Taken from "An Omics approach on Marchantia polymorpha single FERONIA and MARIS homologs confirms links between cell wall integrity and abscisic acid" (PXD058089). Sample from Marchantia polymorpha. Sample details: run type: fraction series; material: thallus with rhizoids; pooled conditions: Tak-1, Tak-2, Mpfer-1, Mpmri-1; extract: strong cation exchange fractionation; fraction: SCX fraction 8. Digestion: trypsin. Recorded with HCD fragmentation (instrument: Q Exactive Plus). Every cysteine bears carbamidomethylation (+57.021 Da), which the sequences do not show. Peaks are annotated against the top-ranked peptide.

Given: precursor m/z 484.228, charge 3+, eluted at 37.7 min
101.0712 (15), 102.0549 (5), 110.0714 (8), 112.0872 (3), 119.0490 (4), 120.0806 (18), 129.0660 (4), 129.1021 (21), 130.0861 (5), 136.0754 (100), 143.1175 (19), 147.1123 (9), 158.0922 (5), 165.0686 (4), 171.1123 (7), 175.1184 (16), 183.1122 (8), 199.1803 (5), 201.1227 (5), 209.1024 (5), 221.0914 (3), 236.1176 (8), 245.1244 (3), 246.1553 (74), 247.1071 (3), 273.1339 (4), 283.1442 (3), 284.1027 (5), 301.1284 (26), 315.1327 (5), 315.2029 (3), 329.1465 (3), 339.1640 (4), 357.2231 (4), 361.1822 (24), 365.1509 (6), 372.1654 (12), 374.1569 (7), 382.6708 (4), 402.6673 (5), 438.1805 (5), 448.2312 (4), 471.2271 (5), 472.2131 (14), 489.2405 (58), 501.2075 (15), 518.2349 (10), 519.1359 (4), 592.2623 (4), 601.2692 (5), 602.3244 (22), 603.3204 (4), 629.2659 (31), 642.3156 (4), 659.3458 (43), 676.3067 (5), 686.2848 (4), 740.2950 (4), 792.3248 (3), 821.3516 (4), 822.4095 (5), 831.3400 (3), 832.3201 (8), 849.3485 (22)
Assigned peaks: 136.0754: immonium Y | 246.1553: y2 | 489.2405: y4 | 659.3458: y6 | 629.2659: b5 | 301.1284: b2 | 361.1822: y3 | 602.3244: y5 | 849.3485: b7 | 143.1175: int GL-CO | 175.1184: y1 | 101.0712: immonium Q | 501.2075: b4 | 472.2131: y4-NH3 | 372.1654: b3 | 236.1176: y4-H2O++ | 110.0714: immonium H | 832.3201: b7-NH3 | 171.1123: int GL | 102.0549: immonium E | 822.4095: y7 | 601.2692: a5 | 209.1024: int HA | 471.2271: y4-H2O | 315.1327: b5++ | 158.0922: y1-NH3 | 642.3156: y6-NH3 | 821.3516: a7 | 273.1339: a2 | 792.3248: b6 | 831.3400: b7-H2O | 329.1465: int AEQ | 221.0914: int YG | 245.1244: y4++ | 112.0872: immonium R-NH3
Best candidate: YHAEQYGLQDAR
Conf.: 0.99
Mods: none; Chemical formula: C63H91N19O21; Theoretical neutral mass: 1449.6637 Da; Explained intensity: 78%; Bond coverage: 10 of 11; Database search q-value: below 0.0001; Observed mass: 1449.662 Da